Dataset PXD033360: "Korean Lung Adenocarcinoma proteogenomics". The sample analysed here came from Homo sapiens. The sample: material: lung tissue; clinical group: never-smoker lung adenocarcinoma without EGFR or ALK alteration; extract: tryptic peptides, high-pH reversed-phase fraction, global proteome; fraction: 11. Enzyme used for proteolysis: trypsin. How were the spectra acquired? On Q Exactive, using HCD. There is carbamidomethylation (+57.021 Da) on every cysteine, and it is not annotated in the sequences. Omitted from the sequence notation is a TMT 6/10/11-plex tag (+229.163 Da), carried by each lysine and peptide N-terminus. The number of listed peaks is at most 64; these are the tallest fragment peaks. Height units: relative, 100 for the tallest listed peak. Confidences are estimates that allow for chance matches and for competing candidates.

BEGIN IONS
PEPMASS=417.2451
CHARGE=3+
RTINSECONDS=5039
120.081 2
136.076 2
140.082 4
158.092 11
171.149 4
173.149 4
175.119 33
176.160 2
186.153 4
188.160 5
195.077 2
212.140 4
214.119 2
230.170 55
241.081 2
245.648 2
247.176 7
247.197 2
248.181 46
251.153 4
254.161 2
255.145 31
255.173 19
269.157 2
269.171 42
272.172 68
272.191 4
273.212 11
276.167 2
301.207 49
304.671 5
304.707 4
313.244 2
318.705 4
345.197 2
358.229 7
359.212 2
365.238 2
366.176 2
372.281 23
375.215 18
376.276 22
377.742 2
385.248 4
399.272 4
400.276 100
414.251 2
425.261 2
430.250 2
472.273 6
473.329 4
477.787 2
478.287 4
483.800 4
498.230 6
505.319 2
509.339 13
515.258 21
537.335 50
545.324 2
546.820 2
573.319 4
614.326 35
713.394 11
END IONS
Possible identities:
1. AVHVVNEPR 99%
Molecular formula: C52[13C]4H93N16[15N]O15 | Mass error: -0.6 ppm | Cleavages seen: 8 of 8 | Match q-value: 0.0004 | Species: Homo sapiens | Order taken from the database: none
Peaks accounted for: 400.276 is b2, 272.172 is y2, 230.170 is intact tag, 537.335 is b3, 301.207 is b1, 269.171 is b3++, 614.326 is y5, 175.119 is y1, 255.145 is y2-NH3, 372.281 is a2, 515.258 is y4, 509.339 is a3, 273.212 is a1, 713.394 is y6, 158.092 is y1-NH3, 498.230 is y4-NH3, 318.705 is b4++, 425.261 is b6++, 214.119 is int(VN), 254.161 is y2-H2O